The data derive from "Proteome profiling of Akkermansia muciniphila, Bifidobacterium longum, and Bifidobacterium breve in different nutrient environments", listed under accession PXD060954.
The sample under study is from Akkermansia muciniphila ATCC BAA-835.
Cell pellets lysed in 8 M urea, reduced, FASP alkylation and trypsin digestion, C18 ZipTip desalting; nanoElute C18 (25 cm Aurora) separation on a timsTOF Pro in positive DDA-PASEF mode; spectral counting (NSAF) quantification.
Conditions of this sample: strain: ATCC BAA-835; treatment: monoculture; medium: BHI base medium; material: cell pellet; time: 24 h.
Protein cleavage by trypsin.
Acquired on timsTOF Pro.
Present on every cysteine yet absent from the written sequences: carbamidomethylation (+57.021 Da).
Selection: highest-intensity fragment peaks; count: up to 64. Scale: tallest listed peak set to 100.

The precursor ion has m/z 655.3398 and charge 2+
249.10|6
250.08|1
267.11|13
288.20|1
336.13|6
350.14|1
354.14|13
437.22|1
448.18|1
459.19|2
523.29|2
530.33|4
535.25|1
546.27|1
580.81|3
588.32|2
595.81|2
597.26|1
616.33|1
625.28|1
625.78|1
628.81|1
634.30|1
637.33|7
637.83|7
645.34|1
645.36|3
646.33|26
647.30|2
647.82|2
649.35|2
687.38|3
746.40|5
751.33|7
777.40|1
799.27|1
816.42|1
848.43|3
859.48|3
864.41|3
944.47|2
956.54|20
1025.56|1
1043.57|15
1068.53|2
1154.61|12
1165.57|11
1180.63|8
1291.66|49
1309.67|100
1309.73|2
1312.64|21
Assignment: EHSPLTDELIR (prob. 0.99)
Molecular formula: C56H92N16O20; Cleavages seen: 8 of 10; Protein: Formate acetyltransferase (Amuc_1543, B2ULH7); Position in protein: 211-221; Species: Akkermansia muciniphila; Observed mass: 1308.665 Da; Residues whose order the peaks leave open: E8-L9, I10-R11
Peak labels: y2+ 288.20, y4+ 530.33, y5+ 645.36, y6+ 746.40, y7+ 859.48, y8+ 956.54, y9+ 1043.57, y10+ 1180.63, b2+ 267.11, b3+ 354.14, y9-H2O+ 1025.56, b2-H2O+ 249.10, b3-H2O+ 336.13, b5-H2O+ 546.27, precursor-H2O++ 646.33, precursor+ 1309.67
Apparently also in the isolation window: GVPIQEAALEGAR, charge 2, m/z 655.86; its peaks: y7+ 687.38, y8+ 816.42, y9+ 944.47, y11+ 1154.61